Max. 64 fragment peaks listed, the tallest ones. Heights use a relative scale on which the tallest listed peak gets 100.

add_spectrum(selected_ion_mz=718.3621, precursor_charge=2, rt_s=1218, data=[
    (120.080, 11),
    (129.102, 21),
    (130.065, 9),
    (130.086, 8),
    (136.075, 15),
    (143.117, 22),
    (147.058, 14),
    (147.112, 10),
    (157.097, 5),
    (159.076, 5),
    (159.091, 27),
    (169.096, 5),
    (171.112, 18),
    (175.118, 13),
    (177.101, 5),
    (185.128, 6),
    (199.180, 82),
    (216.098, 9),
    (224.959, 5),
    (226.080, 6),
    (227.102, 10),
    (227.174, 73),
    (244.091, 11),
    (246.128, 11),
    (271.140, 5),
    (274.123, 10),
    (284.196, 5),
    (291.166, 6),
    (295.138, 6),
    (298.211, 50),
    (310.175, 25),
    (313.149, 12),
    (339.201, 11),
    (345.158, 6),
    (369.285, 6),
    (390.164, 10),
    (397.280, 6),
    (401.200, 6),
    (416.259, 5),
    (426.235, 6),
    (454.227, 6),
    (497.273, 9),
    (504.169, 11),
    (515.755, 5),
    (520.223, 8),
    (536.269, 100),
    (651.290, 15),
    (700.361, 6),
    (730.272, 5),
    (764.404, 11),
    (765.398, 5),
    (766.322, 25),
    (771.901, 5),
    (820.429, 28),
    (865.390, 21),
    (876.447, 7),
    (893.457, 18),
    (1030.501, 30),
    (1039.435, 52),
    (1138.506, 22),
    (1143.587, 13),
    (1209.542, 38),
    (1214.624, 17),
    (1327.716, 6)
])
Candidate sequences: {"IIAVC(+71.04)VDDPEYK": "90%"}
Formula: C64H102N14O21S; Calculated mass: 1434.7065 Da; Precursor error: +2.2 ppm; Bond coverage: 9 of 11; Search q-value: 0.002; Neutral mass: 1434.710 Da; Order taken from the database: P9-E10
Annotation:
mz,ion
129.10,y1-18
130.09,y1-17
136.08,immonium Y
143.12,int AV-28
147.11,y1
171.11,int AV
185.13,int IA
199.18,a2
227.10,int PE
227.17,b2
246.13,int VC(+71.04)-28
274.12,int VC(+71.04)
284.20,int IAV
298.21,b3
310.18,y2
345.16,int AVC(+71.04)
369.29,a4
390.16,int PEY
397.28,b4
520.22,y8^2+
536.27,y4
651.29,y5
766.32,y6
865.39,y7
1039.44,y8
1138.51,y9
1209.54,y10

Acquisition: The sample derives from Arabidopsis thaliana. Sample conditions: material: anthers; time: flower stage 12-15; extract: immunoprecipitate. Peptides were generated by digestion with trypsin. Instrument: LTQ (fragmentation by HCD).